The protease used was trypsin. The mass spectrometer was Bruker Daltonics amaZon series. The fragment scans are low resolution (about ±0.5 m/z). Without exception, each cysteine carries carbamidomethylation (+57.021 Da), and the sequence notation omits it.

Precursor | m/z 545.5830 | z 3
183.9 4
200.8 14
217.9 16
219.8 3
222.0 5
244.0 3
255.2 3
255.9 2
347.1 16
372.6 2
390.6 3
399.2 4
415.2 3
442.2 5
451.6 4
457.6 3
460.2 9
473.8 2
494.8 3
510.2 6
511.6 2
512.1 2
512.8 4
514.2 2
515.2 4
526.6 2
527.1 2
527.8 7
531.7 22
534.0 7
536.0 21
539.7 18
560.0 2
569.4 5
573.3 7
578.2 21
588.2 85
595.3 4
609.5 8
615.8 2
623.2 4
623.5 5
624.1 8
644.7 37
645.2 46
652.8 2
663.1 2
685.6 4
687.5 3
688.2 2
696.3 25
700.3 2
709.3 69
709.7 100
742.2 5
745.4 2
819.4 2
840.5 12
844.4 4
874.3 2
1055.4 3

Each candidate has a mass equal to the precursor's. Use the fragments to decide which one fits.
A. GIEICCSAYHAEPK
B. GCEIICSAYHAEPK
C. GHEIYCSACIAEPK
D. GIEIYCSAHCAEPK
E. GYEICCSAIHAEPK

Answer: B
b and y ions with a match: 6 for A, 12 for B, 4 for C, 2 for D and 3 for E.

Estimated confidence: firm
Assigned peaks:
709.7  y_12^2+
588.2  y_10^2+
645.2  y_11^2+
696.3  b_12^2+
531.7  y_9^2+
539.7  p-18^3+
217.9  b_2
347.1  b_3
460.2  b_4
527.8  b_9^2+
573.3  b_5
442.2  b_4-18
244.0  y_2